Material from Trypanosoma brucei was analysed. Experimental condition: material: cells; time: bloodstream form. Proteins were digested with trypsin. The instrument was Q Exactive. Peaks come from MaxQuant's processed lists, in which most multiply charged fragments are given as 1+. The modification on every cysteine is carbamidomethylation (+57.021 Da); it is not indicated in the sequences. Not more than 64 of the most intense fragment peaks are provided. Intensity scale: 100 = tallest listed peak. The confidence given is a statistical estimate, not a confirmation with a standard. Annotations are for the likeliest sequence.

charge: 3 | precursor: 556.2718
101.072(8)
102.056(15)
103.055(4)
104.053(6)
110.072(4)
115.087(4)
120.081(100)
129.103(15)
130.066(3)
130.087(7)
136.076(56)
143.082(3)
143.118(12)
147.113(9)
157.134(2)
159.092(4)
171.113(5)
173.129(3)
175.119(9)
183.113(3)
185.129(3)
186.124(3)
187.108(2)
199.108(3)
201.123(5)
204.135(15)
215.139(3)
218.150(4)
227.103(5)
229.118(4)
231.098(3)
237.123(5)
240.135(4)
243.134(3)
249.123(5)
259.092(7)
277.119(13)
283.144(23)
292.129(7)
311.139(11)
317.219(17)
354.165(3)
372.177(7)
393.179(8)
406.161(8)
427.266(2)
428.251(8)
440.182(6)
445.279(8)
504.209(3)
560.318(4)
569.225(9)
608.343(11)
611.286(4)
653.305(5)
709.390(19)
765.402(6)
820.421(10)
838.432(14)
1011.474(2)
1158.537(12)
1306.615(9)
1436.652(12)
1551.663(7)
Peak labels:
147.113	y1
204.135	y2
317.219	y3
445.279	y4
608.343	y5
709.390	y6
838.432	y7
311.139	b2
440.182	b3
569.225	b4
129.103	y1-18
130.087	y1-17
186.124	y2-18
187.108	y2-17
427.266	y4-18
428.251	y4-17
820.421	y7-18
283.144	a2
143.118	int IG-28
171.113	int IG
215.139	int EL-28
231.098	int ET
243.134	int EL
249.123	int FE-28
259.092	int EE
277.119	int FE
292.129	int YQ
354.165	int EEL-18
372.177	int EEL
393.179	int TYQ
406.161	int FEE
101.072	imm. Q
102.056	imm. E
120.081	imm. F
136.076	imm. Y
Peptide call: YFEELFETYQIGK - firm, 99%
Elemental formula: C80H111N15O24; Error: +0.6 ppm; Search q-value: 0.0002; Protein: Activator of Hsp90 ATPase AHSA1-like N-terminal domain-containing protein (Tb10.61.3210, Q388M8); Protein positions: 150-162; Precursor neutral mass: 1665.794 Da; Order not fixed by the main ion series: Y1-F2, L5-F6